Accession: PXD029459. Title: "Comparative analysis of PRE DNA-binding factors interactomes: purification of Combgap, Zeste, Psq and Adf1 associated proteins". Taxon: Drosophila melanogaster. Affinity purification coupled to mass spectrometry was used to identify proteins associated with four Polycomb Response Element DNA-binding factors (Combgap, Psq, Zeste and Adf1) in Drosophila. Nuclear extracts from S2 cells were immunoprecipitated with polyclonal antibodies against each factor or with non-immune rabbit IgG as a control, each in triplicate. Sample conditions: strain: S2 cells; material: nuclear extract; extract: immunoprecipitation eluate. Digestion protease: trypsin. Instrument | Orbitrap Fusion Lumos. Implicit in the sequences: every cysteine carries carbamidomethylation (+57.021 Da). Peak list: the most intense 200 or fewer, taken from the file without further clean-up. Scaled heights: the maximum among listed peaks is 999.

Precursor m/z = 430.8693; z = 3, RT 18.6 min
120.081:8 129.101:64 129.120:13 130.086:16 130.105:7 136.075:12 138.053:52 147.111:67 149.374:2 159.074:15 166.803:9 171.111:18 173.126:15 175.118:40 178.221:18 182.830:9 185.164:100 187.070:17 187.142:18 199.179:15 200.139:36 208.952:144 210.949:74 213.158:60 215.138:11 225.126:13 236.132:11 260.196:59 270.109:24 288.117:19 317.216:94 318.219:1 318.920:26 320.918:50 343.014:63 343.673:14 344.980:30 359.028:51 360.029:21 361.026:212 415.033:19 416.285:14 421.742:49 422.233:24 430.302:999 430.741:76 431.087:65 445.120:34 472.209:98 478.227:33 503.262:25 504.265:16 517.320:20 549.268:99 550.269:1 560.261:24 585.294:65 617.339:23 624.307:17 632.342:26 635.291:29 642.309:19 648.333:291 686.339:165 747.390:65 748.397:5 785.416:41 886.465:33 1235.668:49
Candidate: AM[Oxidation]DATVTICHR
ID confidence: 0.99
PTMs: oxidation on M2 | Chemical formula: C51H87N17O18S2 | Monoisotopic mass: 1289.5856 Da | Precursor error: +0.3 ppm | Explained intensity: 13% | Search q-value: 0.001 | Source protein: Bifunctional methylenetetrahydrofolate dehydrogenase/cyclohydrolase, mitochondrial (Nmdmc, Q04448) | Protein positions: 194-204 | Taxon: Drosophila melanogaster
Assigned peaks: y1 = 175.118, y3 = 472.209, y4 = 585.294, y5 = 686.339, y5++ = 343.673, y6 = 785.416, y7 = 886.465, b3-CH4SO = 270.109, b7-CH4SO = 642.309